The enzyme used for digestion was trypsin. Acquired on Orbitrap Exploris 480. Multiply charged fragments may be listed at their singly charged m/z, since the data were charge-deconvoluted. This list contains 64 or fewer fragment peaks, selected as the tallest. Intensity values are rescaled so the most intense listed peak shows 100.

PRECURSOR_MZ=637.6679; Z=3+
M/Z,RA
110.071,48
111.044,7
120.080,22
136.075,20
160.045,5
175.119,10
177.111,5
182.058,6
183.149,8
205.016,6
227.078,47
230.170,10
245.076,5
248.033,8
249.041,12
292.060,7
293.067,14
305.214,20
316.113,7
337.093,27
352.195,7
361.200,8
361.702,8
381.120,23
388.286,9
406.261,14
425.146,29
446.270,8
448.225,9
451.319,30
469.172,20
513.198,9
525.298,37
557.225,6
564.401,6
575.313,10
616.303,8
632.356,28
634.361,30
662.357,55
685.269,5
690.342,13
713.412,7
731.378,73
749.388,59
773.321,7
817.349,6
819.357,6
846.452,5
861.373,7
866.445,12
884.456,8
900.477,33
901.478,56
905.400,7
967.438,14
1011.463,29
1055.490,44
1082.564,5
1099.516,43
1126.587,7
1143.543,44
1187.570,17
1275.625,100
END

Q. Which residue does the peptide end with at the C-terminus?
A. The residue is arginine (R).

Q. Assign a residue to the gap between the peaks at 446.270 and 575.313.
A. Peak-to-peak difference 129.043; matches glutamate (E), residue mass 129.043.

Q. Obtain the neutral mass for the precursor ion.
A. Take the m/z, subtract 1.00728, multiply what remains by 3, and you get 1909.982 Da.

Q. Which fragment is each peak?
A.
ion	m/z
y1 +R	175.119
y4 +ALS	446.270
y5 +E	575.313
y6 +D	690.342
y8 +PL	900.477
b2 +[+304.2071]-YG	525.298
b3 +H	662.357
b4 +S	749.388
b4-H2O	731.378
a3	634.361
internal DEA	316.113
immonium H	110.071
immonium Y	136.075
whole tag	305.214

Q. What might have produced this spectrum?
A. [+304.2071]-YGHSYVPLDEALSR (99%)

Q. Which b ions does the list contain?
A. b2, b3 and b4.

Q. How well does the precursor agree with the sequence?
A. Since the calculated m/z is 637.6692, the error works out to -2.1 ppm.

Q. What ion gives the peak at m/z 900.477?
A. m/z 900.477: y8, the last 8 residues (PLDEALSR), charge 1+.

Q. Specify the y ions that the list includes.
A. y1, y4, y5, y6 and y8.